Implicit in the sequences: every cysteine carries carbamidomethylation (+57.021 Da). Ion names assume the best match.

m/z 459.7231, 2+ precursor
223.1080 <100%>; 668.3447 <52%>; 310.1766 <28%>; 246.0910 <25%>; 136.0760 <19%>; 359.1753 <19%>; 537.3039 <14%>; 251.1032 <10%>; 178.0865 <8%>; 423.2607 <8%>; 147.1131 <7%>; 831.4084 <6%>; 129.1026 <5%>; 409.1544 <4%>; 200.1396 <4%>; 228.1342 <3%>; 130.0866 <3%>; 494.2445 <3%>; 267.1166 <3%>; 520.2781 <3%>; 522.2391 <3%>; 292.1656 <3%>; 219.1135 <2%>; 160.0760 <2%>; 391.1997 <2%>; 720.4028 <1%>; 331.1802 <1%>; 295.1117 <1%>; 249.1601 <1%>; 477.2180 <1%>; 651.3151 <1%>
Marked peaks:
147.1131 → y(1) +K
310.1766 → y(2) +Y
423.2607 → y(3) +I
537.3039 → y(4) +N
668.3447 → y(5) +M
831.4084 → y(6) +Y
251.1032 → b(2) +SY
129.1026 → y(1)-H2O
130.0866 → y(1)-NH3
292.1656 → y(2)-H2O
520.2781 → y(4)-NH3
651.3151 → y(5)-NH3
223.1080 → a(2)
200.1396 → int NI-CO
228.1342 → int NI
246.0910 → int MN
267.1166 → int YM-CO
295.1117 → int YM
359.1753 → int MNI
391.1997 → int NIY
409.1544 → int YMN
522.2391 → int YMNI
136.0760 → Imm-Y
Candidate: SYMNIYK
ID confidence: 0.99
Lower-ranked matches: none found
Modifications: none | Calculated mass: 917.4317 Da | Bonds covered: 6 of 6 | Neutral mass: 917.432 Da | Stretches of unproven order: none

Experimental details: Species listed for the study: Spodoptera frugiperda and Trichoplusia ni. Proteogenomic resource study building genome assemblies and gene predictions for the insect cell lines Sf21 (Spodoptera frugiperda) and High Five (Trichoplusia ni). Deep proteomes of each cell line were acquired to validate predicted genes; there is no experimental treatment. Experimental condition: strain: High Five; material: cells; extract: tryptic peptides, high pH reversed-phase prefractionated; method: MaxQuant Andromeda peak list, HCD FTMS. The proteins were cleaved with trypsin. Fragment m/z values are singly charged equivalents where a charge could be assigned, and as recorded otherwise.